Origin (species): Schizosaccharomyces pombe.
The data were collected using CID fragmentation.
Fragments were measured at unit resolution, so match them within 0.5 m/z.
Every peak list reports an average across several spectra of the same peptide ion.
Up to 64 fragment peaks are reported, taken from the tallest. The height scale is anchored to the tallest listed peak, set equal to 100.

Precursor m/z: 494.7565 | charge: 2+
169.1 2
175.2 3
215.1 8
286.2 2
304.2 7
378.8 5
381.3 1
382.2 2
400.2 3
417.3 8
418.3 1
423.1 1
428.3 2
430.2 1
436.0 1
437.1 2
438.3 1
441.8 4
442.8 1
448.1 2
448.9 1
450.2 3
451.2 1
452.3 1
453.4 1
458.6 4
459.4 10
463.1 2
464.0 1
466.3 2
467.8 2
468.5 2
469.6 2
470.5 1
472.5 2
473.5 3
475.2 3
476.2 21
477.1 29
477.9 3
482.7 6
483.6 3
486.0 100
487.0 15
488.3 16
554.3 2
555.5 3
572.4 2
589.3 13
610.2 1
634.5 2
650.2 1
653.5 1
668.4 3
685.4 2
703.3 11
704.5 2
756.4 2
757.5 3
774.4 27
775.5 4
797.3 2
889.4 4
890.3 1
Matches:
- VDANTAIER (0.99)
PTMs: none
Molecular formula: C40H69N13O16
Calculated mass: 987.4985 Da
Protein: Calcium-transporting ATPase 2 (pmc1, Q9HDW7)
Species: Schizosaccharomyces pombe
Residues whose order the peaks leave open: none
Marked peaks: y1 (175.2); y2 (304.2); y3 (417.3); y4 (488.3); y5 (589.3); y6 (703.3); y7 (774.4); y8 (889.4); b2 (215.1); y7-H2O (756.4); b6-H2O (554.3); b7-NH3 (668.4); prec-H2O++ (486.0); y3 isotope (418.3); y7 isotope (775.5); y8 isotope (890.3)